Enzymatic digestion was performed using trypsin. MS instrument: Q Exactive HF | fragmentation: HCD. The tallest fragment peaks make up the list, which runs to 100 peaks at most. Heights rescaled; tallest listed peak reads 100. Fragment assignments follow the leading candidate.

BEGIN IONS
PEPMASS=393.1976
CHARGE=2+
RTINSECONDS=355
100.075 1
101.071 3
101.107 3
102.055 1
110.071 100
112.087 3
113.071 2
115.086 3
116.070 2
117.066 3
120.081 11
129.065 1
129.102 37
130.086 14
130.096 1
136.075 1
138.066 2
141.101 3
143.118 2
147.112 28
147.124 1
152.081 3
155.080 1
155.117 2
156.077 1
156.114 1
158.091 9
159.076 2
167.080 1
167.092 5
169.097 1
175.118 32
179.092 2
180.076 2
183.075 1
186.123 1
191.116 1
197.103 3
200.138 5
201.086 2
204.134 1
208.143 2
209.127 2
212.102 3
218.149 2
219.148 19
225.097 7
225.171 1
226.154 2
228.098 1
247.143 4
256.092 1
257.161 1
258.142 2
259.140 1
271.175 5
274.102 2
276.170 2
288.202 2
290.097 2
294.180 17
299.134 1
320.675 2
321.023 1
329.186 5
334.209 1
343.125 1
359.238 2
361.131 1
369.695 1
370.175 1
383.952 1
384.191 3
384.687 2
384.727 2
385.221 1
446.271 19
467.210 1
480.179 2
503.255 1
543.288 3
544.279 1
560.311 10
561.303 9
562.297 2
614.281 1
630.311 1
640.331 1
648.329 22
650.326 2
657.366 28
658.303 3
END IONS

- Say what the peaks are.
  110.07 = immonium H; 175.12 = y1; 648.33 = y6; 446.27 = y4; 158.09 = y1-17; 561.30 = y5; 225.10 = b2; 271.18 = y2-17; 384.19 = precursor-18^2+; 543.29 = y5-18; 112.09 = immonium R-17; 197.10 = a2; 288.20 = y2; 359.24 = y3; 274.10 = int(DSA); 384.69 = precursor-17^2+; 290.10 = int(SDS); 159.08 = int(SA); 480.18 = b5-18; 256.09 = int(DSA-18); 361.13 = int(SDSA)

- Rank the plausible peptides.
  HSDSALR
Chance of being right: 99%